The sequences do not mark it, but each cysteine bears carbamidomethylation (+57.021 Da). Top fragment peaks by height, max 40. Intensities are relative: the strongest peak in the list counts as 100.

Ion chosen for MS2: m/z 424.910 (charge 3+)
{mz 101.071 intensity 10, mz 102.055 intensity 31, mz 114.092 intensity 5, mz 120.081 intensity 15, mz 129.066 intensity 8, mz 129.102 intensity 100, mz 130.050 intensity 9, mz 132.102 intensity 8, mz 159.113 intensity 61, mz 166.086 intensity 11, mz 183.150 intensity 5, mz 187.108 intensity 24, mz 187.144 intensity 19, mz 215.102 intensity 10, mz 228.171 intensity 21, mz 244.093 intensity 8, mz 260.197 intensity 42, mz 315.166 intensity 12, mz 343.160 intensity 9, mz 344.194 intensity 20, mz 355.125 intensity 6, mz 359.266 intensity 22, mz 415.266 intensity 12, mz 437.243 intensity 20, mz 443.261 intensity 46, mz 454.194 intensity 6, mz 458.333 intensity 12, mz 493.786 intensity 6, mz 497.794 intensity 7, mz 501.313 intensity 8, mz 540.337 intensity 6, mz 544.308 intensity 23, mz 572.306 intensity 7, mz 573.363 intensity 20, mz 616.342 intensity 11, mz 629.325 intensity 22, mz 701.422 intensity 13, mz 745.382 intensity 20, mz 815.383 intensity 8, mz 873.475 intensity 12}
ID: KASGVEGADVVKL, probability 0.99
Mods: none | Formula: C55H97N15O19 | Monoisotopic mass: 1271.7085 Da | Explained intensity: 45% | Bonds covered: 10 of 12 | Measured neutral mass: 1271.708 Da
Fragment assignments: {"imm. E": 102.06, "y1-H2O": 114.09, "y1": 132.10, "GAD internal": 244.09, "y2": 260.20, "b7++": 315.17, "GVEG internal": 343.16, "b4": 344.19, "y3": 359.27, "a5": 415.27, "b5": 443.26, "y4": 458.33, "y10++": 493.79, "a6": 544.31, "b6": 572.31, "y5": 573.36, "b7": 629.33, "y7": 701.42, "b9": 815.38}
Likely interfering peptide: SVTLKEDGVRGL (3+), giving b2 187.11, y5 501.31, y6 616.34, y7 745.38, y8 873.48

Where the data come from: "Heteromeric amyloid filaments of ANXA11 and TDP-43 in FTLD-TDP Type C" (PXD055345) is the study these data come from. Sample source (organism): Homo sapiens. Sample details: material: prefrontal cortex, sarkosyl-insoluble filament extract; clinical group: FTLD-TDP type C; extract: sarkosyl-insoluble, chymotrypsin digest; fraction: 1. Protein digestion was performed with chymotrypsin. Instrument: Q Exactive Plus, HCD.